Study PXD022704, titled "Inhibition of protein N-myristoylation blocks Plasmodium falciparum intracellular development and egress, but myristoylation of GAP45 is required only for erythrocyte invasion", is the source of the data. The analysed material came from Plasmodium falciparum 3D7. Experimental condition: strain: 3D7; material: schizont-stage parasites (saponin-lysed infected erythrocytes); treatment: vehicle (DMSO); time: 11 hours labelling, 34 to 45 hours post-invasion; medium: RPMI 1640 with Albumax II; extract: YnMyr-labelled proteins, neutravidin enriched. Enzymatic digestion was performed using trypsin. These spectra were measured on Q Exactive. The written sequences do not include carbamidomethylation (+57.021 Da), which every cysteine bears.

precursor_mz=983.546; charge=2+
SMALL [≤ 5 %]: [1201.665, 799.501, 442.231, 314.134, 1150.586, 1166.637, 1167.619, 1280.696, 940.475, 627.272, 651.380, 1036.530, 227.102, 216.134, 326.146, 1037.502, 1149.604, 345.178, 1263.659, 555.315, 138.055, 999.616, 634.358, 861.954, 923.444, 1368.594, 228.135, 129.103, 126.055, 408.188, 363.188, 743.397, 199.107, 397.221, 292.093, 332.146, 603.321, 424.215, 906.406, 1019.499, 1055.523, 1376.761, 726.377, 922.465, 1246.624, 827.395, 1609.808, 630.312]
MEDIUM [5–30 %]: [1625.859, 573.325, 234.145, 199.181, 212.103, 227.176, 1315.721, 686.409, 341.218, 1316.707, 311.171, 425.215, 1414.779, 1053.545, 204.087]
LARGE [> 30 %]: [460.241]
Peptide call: LINPNVNSDSLIIIPESK
Assignment confidence: 0.99
Not ruled out: none
Chemical formula: C87H148N22O29; Intensity explained: 84%; Protein match: 20 kDa chaperonin (PF3D7_1333000, Q8IDZ8); Residues: 175-192; Organism: Plasmodium falciparum; Stretches of unproven order: P4-N5, S8-D9, S10-L11, S17-K18
Peak assignments: 234.145 y2; 363.188 y3; 460.241 y4; 573.325 y5; 686.409 y6; 799.501 y7; 999.616 y9; 1201.665 y11; 1315.721 y12; 1414.779 y13; 1625.859 y15; 227.176 b2; 341.218 b3; 651.380 b6; 1167.619 b11; 1280.696 b12; 129.103 y1-H2O; 216.134 y2-H2O; 345.178 y3-H2O; 442.231 y4-H2O; 555.315 y5-H2O; 861.954 y16-NH3²⁺; 634.358 b6-NH3; 1037.502 b10-NH3; 1149.604 b11-H2O; 1150.586 b11-NH3; 1263.659 b12-NH3; 1376.761 b13-NH3; 199.181 a2; 199.107 internal PE-CO; 212.103 internal NP; 227.102 internal PE; 228.135 internal IN; 311.171 internal PNV; 314.134 internal PES; 326.146 internal NPN; 425.215 internal NPNV; 627.272 internal PNVNSD